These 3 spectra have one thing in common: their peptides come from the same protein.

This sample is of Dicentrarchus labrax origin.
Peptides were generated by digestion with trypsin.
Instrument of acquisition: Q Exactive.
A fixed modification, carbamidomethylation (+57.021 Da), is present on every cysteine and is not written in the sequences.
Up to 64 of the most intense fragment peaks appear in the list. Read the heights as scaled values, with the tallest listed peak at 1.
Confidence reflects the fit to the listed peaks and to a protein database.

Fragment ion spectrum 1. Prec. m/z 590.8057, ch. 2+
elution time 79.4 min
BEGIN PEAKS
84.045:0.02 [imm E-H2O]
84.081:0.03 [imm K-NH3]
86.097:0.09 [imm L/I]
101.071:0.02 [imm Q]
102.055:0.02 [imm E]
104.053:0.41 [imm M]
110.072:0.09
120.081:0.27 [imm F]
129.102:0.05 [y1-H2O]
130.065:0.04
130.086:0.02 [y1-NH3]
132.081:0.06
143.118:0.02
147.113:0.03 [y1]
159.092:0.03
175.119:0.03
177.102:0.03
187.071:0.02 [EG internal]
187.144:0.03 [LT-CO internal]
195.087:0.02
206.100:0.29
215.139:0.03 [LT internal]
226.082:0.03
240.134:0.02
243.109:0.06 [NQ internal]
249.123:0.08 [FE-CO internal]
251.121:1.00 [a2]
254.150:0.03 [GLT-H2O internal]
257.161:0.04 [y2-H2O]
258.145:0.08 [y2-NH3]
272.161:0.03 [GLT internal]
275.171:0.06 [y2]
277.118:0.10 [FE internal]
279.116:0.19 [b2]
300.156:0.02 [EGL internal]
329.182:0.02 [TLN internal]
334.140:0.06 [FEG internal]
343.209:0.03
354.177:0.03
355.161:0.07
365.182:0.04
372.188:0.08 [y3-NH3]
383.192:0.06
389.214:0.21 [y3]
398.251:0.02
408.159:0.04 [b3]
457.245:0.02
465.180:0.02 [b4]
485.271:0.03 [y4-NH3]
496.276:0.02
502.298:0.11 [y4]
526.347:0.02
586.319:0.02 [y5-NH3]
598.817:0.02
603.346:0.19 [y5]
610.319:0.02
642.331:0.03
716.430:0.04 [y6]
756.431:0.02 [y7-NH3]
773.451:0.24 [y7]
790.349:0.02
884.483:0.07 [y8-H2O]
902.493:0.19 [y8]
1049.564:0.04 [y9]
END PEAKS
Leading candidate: MFEGLTLNQK [0.99]
Further peaks fit a co-eluting peptide: RAAVKPEEVSEVIMGHVLTAGHGQNPAR (5+), giving 175.12 [y1]; 343.21 [y3]; 398.25 [b4]; 526.35 [b5]; 642.33 [y6]

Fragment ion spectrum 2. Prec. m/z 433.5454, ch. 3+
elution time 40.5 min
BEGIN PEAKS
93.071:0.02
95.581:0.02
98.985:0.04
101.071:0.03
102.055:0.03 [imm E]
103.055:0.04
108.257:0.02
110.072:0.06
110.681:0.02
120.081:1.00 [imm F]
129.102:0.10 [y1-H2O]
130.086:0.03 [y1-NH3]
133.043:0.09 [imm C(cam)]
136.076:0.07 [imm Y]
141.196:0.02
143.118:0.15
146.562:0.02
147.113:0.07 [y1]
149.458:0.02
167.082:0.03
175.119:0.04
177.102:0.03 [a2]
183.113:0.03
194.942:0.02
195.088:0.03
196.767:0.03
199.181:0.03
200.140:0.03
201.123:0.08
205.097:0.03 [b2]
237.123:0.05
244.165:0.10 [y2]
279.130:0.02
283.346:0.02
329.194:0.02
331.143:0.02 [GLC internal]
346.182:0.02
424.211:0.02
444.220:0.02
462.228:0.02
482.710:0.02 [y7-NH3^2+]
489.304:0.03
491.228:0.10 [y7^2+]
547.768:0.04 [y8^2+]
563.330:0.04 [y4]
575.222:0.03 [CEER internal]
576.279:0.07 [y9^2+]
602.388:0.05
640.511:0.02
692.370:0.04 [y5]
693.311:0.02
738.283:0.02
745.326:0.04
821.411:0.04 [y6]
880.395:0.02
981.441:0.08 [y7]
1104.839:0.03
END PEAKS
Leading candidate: FGLCEERYPK [0.99]

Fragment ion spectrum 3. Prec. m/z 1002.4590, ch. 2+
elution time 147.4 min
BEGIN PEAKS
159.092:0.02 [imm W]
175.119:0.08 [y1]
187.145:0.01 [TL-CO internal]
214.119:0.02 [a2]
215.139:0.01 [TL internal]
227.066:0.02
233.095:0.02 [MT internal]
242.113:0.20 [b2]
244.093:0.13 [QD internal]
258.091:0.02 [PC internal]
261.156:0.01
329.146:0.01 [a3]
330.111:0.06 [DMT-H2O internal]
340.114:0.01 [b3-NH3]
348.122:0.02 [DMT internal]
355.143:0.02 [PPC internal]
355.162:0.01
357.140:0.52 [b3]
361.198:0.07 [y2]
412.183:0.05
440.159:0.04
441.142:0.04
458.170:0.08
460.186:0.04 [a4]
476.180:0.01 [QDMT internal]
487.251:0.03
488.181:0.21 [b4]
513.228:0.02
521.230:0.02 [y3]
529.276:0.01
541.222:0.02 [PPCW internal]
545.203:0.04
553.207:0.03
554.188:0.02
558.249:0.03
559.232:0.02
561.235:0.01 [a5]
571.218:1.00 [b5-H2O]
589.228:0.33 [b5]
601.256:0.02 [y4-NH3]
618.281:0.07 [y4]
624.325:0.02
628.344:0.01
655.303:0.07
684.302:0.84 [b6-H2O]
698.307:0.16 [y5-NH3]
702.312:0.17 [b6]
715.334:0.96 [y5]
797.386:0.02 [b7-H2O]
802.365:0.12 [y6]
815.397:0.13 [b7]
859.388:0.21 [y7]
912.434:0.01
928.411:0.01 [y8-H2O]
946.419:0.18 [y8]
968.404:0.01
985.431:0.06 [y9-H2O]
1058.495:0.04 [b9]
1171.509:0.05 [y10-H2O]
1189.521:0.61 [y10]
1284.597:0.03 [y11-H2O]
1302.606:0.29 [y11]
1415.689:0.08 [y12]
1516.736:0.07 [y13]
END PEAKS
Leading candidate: (ac)-AQDMTLLWGSGSPPCWR [0.99]

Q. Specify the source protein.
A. Glutathione S-transferase rho (A0A8P4G7K0).

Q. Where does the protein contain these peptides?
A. AQDMTLLWGSGSPPCWR (2-18), MFEGLTLNQK (81-90), FGLCEERYPK (159-168).

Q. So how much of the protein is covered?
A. The sequence coverage is 37 of 203 residues, equal to 18%.